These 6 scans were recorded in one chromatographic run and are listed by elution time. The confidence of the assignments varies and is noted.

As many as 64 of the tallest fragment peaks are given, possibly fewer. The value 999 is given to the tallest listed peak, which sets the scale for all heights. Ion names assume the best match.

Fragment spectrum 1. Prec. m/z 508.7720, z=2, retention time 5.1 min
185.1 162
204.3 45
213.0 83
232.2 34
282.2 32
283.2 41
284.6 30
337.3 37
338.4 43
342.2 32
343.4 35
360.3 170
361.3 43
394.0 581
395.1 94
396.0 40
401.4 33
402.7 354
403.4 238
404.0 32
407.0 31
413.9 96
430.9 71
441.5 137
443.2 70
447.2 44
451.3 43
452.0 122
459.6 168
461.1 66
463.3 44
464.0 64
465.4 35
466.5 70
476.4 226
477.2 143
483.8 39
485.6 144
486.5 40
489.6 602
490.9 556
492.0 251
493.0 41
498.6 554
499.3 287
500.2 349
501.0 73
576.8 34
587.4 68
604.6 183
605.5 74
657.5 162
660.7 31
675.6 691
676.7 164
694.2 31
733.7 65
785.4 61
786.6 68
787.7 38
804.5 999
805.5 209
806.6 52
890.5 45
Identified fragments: {"804.5": "y7", "675.6": "y6", "489.6": "y4", "402.7": "y7^2", "500.2": "p-18^2", "805.5": "y7 isotope", "604.6": "y5", "360.3": "y3", "459.6": "y8^2", "676.7": "y6 isotope", "657.5": "b6", "605.5": "y5 isotope", "786.6": "y7-18", "361.3": "y3 isotope", "343.4": "y3-17", "232.2": "y2"}
Candidate: VLEADEKGR, 95%

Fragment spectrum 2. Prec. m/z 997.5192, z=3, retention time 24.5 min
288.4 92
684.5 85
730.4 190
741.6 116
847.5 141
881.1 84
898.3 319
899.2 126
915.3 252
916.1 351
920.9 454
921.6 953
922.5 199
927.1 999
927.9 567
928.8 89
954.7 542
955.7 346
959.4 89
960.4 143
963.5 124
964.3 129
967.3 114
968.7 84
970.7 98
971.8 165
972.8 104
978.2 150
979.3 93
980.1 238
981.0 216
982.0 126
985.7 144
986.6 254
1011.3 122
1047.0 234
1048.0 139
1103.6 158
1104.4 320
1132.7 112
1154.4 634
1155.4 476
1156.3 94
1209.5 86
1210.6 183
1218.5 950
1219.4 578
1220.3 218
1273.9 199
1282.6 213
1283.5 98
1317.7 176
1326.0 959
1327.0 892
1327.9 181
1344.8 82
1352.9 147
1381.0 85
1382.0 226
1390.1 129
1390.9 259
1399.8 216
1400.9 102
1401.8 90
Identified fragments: {"927.1": "y24^3", "1326.0": "y23^2", "1218.5": "y21^2", "1154.4": "y20^2", "954.7": "y16^2", "898.3": "y15^2", "1047.0": "y18^2", "1399.8": "b25-18^2", "1282.6": "y22^2", "730.4": "y6", "1103.6": "y9 or y19^2", "847.5": "y14^2", "1390.1": "y24^2", "1011.3": "y17^2", "970.7": "b9", "288.4": "y2", "684.5": "b6"}
Candidate: LVQSQQTNAILTTFNEVNMKPVMDLR, 99%

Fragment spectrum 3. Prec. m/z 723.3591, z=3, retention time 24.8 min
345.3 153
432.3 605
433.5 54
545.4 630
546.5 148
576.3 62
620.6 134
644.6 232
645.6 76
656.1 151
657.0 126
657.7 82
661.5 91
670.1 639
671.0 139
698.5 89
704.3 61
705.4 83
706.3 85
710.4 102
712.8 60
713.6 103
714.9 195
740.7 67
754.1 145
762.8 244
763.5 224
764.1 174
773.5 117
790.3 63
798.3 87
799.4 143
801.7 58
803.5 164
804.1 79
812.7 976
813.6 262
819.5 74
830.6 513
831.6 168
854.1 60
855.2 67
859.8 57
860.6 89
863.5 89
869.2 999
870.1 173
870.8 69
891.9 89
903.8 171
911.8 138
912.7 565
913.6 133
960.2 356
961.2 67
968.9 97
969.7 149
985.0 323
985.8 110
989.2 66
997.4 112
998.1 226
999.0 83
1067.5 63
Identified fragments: none
Candidate: no reliable match

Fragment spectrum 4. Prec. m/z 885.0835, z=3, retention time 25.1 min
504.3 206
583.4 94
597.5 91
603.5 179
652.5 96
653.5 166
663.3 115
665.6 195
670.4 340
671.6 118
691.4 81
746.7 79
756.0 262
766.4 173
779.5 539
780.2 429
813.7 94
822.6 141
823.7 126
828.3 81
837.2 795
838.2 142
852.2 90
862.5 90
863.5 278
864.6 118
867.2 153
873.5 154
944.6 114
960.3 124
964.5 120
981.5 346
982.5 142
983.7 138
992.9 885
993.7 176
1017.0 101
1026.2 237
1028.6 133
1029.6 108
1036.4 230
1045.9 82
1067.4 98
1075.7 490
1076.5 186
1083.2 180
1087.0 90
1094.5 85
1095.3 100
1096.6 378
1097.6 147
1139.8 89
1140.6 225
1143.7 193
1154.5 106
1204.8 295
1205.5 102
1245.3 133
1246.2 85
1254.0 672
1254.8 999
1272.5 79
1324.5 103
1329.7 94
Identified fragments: {"992.9": "y17^2", "837.2": "y14^2", "1254.0": "b22^2", "779.5": "y13^2", "1075.7": "b19^2", "1096.6": "b10", "981.5": "b9", "670.4": "b6", "1204.8": "b21^2", "756.0": "b14^2", "1026.2": "b18^2", "504.3": "y4", "665.6": "y11^2", "1143.7": "y9", "603.5": "y5", "766.4": "y6", "1097.6": "b10 isotope", "982.5": "b9 isotope", "1028.6": "y8", "964.5": "b9-17", "944.6": "b17^2", "1029.6": "y8 isotope", "1017.0": "b18-18^2", "813.7": "b15^2", "1329.7": "y11", "583.4": "b5", "597.5": "b11^2", "862.5": "b8-18", "691.4": "b13^2", "1272.5": "y10", "746.7": "b14-18^2"}
Candidate: LLNQNSPLTDPMGEDFDYVEEVK, 99%

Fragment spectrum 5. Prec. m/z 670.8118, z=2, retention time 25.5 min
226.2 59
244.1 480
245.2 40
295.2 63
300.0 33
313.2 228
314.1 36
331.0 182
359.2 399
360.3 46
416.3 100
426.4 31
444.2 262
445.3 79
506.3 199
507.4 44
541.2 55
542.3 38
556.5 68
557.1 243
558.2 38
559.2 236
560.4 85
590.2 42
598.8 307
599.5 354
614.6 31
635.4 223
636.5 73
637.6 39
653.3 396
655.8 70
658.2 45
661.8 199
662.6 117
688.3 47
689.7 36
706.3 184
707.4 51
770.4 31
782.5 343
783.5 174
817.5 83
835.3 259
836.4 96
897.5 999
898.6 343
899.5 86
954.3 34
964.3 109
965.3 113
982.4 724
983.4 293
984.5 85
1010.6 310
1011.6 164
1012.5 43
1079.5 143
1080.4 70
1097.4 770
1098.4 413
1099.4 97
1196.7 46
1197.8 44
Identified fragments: {"897.5": "y7", "1097.4": "b9", "982.4": "b8", "244.1": "y2", "1098.4": "b9 isotope", "359.2": "y3", "898.6": "y7 isotope", "782.5": "y6", "1010.6": "y8", "598.8": "y9^2", "983.4": "b8 isotope", "444.2": "b4", "835.3": "b7", "559.2": "b5", "313.2": "b3-18", "635.4": "y5", "661.8": "p-18^2", "506.3": "y4", "706.3": "b6", "331.0": "b3", "783.5": "y6 isotope", "1011.6": "y8 isotope", "1079.5": "b9-18", "964.3": "b8-18", "416.3": "a4", "836.4": "b7 isotope", "560.4": "b5 isotope", "817.5": "b7-18", "445.3": "b4 isotope", "636.5": "y5 isotope", "1080.4": "b9-18 isotope", "226.2": "y2-18", "541.2": "b5-18", "707.4": "b6 isotope", "688.3": "b6-18", "1196.7": "y9", "360.3": "y3 isotope", "507.4": "y4 isotope", "1197.8": "y9 isotope", "954.3": "a8", "426.4": "b4-18"}
Candidate: GSWLDFEFDPK, 99%

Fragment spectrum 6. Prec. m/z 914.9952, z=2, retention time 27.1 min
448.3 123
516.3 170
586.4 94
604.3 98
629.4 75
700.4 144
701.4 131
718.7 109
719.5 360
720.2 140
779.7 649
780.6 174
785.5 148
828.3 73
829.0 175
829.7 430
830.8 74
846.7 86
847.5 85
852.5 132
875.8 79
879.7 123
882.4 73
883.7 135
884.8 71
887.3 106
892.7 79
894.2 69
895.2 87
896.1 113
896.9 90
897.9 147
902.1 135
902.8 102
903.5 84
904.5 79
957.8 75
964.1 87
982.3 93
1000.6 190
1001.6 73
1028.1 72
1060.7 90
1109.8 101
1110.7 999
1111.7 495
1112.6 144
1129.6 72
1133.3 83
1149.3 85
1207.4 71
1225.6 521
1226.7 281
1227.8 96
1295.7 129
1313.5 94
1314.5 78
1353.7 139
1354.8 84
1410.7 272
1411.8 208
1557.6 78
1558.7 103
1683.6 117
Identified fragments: {"1110.7": "y11", "779.7": "y15^2", "1225.6": "y12", "1111.7": "y11 isotope", "829.7": "y8", "719.5": "b7", "1226.7": "y12 isotope", "1410.7": "y14", "1411.8": "y14 isotope", "1000.6": "b10", "829.0": "y16^2", "516.3": "y5", "700.4": "y7", "1353.7": "y13", "1295.7": "b13-18", "448.3": "a5", "879.7": "y17^2", "887.3": "b9", "604.3": "b6", "586.4": "b6-18", "1313.5": "b13", "1354.8": "y13 isotope", "1314.5": "b13 isotope", "1557.6": "y15", "629.4": "y6", "830.8": "y8 isotope", "1001.6": "b10 isotope", "1129.6": "b11"}
Candidate: ATVFGQDPAIEALANAIK, 99%

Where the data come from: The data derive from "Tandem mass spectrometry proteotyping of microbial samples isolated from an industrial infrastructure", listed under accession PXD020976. The peptides result from digestion with trypsin. Instrument of acquisition: LTQ Orbitrap. Low-resolution MS/MS; allow 0.5 m/z on fragment masses.